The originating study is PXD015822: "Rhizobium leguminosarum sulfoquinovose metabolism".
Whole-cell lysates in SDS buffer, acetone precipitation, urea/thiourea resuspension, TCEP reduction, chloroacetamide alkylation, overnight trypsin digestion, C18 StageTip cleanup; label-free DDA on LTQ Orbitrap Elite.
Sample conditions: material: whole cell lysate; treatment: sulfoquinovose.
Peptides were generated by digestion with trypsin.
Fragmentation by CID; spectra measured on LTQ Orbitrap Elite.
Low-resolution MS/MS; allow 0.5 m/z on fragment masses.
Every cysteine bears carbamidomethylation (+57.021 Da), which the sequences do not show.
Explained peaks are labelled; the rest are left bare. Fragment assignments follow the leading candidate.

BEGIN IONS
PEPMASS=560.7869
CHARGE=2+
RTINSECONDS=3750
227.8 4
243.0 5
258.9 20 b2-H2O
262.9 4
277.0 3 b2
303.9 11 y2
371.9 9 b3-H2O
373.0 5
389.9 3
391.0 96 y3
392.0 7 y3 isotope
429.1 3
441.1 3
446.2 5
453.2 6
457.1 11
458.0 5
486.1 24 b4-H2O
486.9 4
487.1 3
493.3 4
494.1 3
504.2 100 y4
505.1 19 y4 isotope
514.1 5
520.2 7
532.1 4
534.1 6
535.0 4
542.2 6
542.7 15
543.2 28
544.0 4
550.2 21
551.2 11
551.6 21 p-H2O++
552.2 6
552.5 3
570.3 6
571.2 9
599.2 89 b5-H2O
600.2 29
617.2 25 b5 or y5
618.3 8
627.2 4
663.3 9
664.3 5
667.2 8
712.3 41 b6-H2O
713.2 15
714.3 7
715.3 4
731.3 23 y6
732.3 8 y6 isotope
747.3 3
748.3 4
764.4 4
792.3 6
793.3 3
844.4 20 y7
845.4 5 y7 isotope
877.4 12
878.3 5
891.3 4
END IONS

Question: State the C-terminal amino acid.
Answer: The residue is arginine (R).

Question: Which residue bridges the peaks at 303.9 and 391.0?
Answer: The match is serine (S): gap 87.1, residue mass 87.0.

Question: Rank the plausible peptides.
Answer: {"EM(+15.99)LNILSER": 0.98}

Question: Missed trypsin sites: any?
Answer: Missed cleavages: none.

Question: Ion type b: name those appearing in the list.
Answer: b2.

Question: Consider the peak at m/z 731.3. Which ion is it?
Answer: The ion y6 gives the peak at m/z 731.3; it corresponds to the last 6 residues (NILSER), charge 1+.